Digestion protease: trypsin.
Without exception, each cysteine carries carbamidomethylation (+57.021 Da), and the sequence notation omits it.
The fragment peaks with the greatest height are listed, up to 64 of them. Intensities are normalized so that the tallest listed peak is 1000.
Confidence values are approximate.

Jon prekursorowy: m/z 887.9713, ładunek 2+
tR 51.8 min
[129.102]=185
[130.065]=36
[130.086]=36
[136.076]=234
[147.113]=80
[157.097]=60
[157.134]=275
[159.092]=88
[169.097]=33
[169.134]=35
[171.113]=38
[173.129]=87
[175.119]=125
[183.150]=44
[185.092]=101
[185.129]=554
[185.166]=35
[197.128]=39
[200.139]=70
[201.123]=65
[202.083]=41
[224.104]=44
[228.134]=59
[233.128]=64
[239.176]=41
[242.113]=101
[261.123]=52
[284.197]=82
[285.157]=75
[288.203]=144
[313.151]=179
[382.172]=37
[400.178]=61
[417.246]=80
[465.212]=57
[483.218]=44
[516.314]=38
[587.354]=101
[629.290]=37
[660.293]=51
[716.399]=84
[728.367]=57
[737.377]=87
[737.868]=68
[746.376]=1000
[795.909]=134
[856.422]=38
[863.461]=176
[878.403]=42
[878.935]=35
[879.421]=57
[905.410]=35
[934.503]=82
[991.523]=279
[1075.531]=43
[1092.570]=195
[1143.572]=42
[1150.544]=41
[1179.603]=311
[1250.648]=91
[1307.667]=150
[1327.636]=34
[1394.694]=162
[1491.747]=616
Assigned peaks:
ion	m/z
y1 +R	175.119
y2 +L	288.203
y3 +E	417.246
y4 +V	516.314
y5 +A	587.354
y6 +E	716.399
y7 +F	863.461
y8 +A	934.503
y9 +G	991.523
y10 +T	1092.570
y11 +S	1179.603
y12 +A	1250.648
y13 +G	1307.667
y14 +S	1394.694
y15 +P	1491.747
y15²⁺	746.376
y16²⁺ +V	795.909
b2 +AI	185.129
b3 +V	284.197
y15-H2O²⁺	737.377
y15-NH3²⁺	737.868
a2	157.134
int. PS-CO	157.097
int. VP-CO	169.134
int. AV	171.113
int. PS	185.092
int. VP	197.128
int. PSG-H2O	224.104
int. PSG	242.113
int. PSGA	313.151
Rank 1: AIVPSGASTGAFEAVELR [secure, 99%]
Modifications: none
Molecular formula: C78H127N21O26
Theoretical neutral mass: 1773.9261 Da
Mass error: +1.1 ppm
Share of listed intensity explained: 73%
Backbone bonds with an ion: 16 of 17
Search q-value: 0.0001
Observed mass: 1773.928 Da